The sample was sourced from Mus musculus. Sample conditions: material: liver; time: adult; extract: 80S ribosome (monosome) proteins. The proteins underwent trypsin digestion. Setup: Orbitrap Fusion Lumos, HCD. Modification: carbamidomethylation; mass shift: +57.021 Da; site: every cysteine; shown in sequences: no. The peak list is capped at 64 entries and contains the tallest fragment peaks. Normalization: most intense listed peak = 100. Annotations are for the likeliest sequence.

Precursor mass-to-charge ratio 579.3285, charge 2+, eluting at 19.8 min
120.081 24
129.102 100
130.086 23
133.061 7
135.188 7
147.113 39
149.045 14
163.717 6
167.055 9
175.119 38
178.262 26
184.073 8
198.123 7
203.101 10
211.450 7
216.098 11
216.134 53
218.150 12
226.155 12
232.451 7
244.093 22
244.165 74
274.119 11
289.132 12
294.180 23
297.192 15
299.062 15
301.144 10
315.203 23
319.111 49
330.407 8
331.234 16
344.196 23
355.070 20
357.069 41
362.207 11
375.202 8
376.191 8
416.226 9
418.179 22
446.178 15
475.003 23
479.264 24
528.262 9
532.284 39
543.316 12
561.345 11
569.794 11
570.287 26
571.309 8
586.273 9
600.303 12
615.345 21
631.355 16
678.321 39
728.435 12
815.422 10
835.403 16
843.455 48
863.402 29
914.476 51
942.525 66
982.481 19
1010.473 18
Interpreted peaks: 147.113 is y1 +K | 244.165 is y2 +P | 615.345 is y6 | 728.435 is y7 +I | 843.455 is y8 +D | 942.525 is y9 +V | 216.134 is b2 +SK | 315.203 is b3 +V | 543.316 is b5 +DI | 815.422 is b8 +SQG | 129.102 is y1-H2O | 130.086 is y1-NH3 | 226.155 is y2-H2O | 198.123 is b2-H2O | 297.192 is b3-H2O
Assignment: SKVDISQGVPK
ID confidence: secure, 99%
Not ruled out: n/a
Mods: none; Chemical formula: C50H88N14O17; Calculated mass: 1156.6452 Da; Precursor mass error: -2.4 ppm; Explained intensity: 37%; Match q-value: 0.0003; Protein match: 60S ribosomal export protein NMD3 (Nmd3, Q99L48); Taxon: Mus musculus